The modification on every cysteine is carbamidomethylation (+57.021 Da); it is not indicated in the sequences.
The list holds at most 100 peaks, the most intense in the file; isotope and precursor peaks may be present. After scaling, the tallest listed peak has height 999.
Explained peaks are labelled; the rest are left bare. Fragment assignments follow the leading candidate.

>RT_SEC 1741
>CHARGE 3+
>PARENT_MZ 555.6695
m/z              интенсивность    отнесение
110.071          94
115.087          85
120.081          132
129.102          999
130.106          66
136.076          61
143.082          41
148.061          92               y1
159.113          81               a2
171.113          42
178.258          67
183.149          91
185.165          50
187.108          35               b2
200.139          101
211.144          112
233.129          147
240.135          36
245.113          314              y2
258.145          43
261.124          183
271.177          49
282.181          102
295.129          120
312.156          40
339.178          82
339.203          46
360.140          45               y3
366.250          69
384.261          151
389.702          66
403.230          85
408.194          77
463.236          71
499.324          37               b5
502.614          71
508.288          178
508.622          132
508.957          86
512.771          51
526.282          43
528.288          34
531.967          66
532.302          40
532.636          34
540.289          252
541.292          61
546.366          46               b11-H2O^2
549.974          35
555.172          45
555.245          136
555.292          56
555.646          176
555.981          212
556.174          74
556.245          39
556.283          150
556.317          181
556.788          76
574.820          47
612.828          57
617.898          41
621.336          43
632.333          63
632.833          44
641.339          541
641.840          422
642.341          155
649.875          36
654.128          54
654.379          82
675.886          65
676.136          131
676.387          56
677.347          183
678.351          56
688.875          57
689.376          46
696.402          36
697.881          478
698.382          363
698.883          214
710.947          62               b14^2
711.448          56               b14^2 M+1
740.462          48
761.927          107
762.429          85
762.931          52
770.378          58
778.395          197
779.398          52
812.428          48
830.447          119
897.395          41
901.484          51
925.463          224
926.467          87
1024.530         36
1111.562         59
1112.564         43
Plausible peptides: {"SVKALLLKGKAPVDPE": "90%"}
Elemental formula: C76H133N19O22
Precursor mass error: -0.4 ppm
Cleavages seen: 5 of 15

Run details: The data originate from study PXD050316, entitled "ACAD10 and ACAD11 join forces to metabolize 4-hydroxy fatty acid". Sampled organism(s): Homo sapiens. Experimental condition: material: cell lysate affinity pull-down; extract: anti-HA pull-down. The proteins were cleaved with Glu-C. Spectra were acquired by HCD fragmentation; the instrument was Orbitrap Fusion Lumos.